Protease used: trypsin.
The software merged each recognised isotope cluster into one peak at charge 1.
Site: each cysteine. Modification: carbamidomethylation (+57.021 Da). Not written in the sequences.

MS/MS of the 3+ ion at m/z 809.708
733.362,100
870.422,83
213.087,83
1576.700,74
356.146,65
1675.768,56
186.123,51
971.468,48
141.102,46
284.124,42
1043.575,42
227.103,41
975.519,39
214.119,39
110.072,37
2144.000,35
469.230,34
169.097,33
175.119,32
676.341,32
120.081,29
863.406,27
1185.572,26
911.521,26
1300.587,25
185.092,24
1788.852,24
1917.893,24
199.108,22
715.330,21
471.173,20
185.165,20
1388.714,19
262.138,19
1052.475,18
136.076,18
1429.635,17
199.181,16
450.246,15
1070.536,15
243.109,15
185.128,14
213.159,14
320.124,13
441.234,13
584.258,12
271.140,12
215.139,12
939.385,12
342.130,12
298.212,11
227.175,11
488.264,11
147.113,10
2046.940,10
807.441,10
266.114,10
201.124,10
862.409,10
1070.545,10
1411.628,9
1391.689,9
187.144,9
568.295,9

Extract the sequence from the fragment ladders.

For precursor m/z 809.708 and charge 3+: neutral mass 2426.102 Da.

y series from the C-terminal end, starting value H2O + H+ (19.018):
y1 175.119: +156.101 = R
y3 450.246: +275.127 = maybe F + Q, or K + M(+15.99); order not shown
y5 676.341: +226.095 = maybe E + P; order not shown
y6 733.362: +57.021 = G
y7 870.422: +137.060 = H
y8 971.468: +101.046 = T
y9 1070.536: +99.068 = V
y10 1185.572: +115.036 = D
y11 1300.587: +115.015 = D
y12 1429.635: +129.048 = E
y13 1576.700: +147.065 = F
y14 1675.768: +99.068 = V
y15 1788.852: +113.084 = L/I
y16 1917.893: +129.041 = E
y17 2046.940: +129.047 = E
y18 2144.000: +97.060 = P
From the final y ion to the whole peptide (MH+): 283.11 = a stretch that the mass alone does not identify

b-ion series, N-terminus onward, starting at 1.007 (a proton):
b2 169.097: +168.090 = maybe A + P; order not shown
b3 284.124: +115.027 = D

These steps get as far as (168.090 Da)DPEELVFEDDVTHG(226.095 Da)(275.127 Da)R, leaving the gaps open. L is written for L/I.

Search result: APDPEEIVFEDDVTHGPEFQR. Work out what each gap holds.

The gap of 168.090 is AP, calculated 168.090.
The gap of 226.095 is PE, calculated 226.095.
The gap of 275.127 is FQ, calculated 275.127.
Its calculated mass is 2426.103 Da, and the precursor gives 2426.102.

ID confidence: 0.99
Matched peaks: 175.119 = y1+ | 450.246 = y3+ | 676.341 = y5+ | 733.362 = y6+ | 870.422 = y7+ | 971.468 = y8+ | 1070.536 = y9+ | 1185.572 = y10+ | 1300.587 = y11+ | 1429.635 = y12+ | 1576.700 = y13+ | 1675.768 = y14+ | 1788.852 = y15+ | 1917.893 = y16+ | 2046.940 = y17+ | 2144.000 = y18+ | 169.097 = b2+ | 284.124 = b3+ | 1411.628 = y12-H2O+ | 266.114 = b3-H2O+ | 141.102 = a2+ | 185.092 = int(PD-CO) | 185.165 = int(IV-CO) | 199.108 = int(PE-CO) | 201.124 = int(VT) | 213.087 = int(PD) | 213.159 = int(IV) | 227.103 = int(PE) | 342.130 = int(DPE) | 356.146 = int(PEE) | 469.230 = int(PEEI) | 471.173 = int(DPEE) | 568.295 = int(PEEIV) | 110.072 = H immonium | 120.081 = F immonium